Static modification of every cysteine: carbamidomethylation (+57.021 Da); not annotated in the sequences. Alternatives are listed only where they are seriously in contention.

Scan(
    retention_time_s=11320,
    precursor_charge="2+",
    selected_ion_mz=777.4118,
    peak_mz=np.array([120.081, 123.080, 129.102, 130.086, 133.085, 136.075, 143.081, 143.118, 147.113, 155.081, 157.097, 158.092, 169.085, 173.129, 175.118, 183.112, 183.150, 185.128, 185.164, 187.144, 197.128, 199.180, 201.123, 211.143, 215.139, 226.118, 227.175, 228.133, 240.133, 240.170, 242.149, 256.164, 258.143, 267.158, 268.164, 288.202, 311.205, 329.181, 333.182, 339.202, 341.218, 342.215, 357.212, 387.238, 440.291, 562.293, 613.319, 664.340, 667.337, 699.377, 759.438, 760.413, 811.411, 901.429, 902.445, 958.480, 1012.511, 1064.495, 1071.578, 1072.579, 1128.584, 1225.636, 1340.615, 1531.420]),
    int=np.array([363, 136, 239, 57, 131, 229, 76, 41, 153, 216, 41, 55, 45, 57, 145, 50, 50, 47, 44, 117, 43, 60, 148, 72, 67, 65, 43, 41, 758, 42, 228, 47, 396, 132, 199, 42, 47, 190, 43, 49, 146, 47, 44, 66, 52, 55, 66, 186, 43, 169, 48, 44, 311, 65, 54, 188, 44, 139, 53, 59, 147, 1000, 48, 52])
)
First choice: (+43.01)-TLAPGLFFSLMASR [very strong, 99%]
Chemical formula: C71H112N18O19S | Error: +1.2 ppm | Backbone bonds with an ion: 7 of 13 | Measured neutral mass: 1552.809 Da
Identified fragments:
- 175.118: y1+
- 664.340: y6+
- 811.411: y7+
- 958.480: y8+
- 1128.584: y10+
- 1225.636: y11+
- 613.319: y11++
- 258.143: b2+
- 329.181: b3+
- 158.092: y1-NH3+
- 240.133: b2-H2O+
- 1072.579: b10-H2O+
- 155.081: internal-PG
- 173.129: internal-SL-CO
- 183.112: internal-SL-H2O
- 185.128: internal-LA
- 201.123: internal-SL
- 226.118: internal-APG
- 268.164: internal-PGL
- 339.202: internal-LAPG
- 120.081: immonium F

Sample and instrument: The analysed material came from Homo sapiens. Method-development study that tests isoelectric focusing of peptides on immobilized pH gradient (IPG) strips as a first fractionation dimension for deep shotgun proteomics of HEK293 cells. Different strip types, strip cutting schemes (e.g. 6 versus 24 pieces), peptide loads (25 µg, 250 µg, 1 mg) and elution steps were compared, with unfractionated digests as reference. Recorded for this sample: run type: fraction series; strain: HEK293; material: cells; dose: 1 mg peptide; fraction: 04. Enzyme used for proteolysis: trypsin. Method used for fragmentation: HCD.